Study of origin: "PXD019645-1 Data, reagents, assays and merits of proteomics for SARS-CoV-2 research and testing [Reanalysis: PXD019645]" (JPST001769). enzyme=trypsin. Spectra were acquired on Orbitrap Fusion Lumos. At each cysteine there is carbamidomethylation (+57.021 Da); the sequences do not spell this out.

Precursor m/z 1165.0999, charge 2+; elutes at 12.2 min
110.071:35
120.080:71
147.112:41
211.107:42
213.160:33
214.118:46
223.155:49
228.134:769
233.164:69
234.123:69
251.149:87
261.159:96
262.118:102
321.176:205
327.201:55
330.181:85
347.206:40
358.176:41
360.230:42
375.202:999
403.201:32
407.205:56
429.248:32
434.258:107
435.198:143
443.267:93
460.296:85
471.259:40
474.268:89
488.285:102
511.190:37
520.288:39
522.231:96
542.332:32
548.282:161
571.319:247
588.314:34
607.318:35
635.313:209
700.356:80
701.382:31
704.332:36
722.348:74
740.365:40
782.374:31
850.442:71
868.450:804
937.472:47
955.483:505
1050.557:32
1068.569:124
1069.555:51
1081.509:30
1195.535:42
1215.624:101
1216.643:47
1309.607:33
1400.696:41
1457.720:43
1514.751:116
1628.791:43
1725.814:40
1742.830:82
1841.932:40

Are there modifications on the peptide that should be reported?
Negative.

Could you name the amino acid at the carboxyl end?
Lysine, symbol K.

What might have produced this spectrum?
INFLVNNGGGQFLSPAEHISSK (99%)

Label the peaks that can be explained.
* 110.071 = H immonium
* 120.080 = F immonium
* 147.112 = y1
* 211.107 = b2-17
* 213.160 = int(LV)
* 214.118 = int(VN)
* 223.155 = int(HI-28)
* 228.134 = b2
* 233.164 = int(FL-28)
* 234.123 = int(NF-28)
* 251.149 = int(HI)
* 261.159 = int(FL)
* 262.118 = int(NF)
* 321.176 = y3
* 327.201 = int(LVN)
* 347.206 = a3
* 358.176 = b3-17
* 375.202 = b3
* 434.258 = y4
* 435.198 = int(PAEH)
* 471.259 = b4-17
* 474.268 = int(NFLV)
* 488.285 = b4
* 548.282 = int(PAEHI)
* 571.319 = y5
* 635.313 = int(PAEHIS)
* 700.356 = y6
* 850.442 = y8-18
* 868.450 = y8
* 937.472 = y9-18
* 955.483 = y9
* 1050.557 = y10-18
* 1068.569 = y10
* 1215.624 = y11
* 1400.696 = y13
* 1457.720 = y14
* 1514.751 = y15
* 1628.791 = y16
* 1725.814 = y17-17
* 1742.830 = y17
* 1841.932 = y18

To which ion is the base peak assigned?
m/z 375.202 is labelled b3, which refers to the first 3 residues (INF), charge 1+.

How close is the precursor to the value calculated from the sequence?
Referenced to the computed m/z of 1165.1004, the error is -0.4 ppm.

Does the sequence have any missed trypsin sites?
Zero missed sites.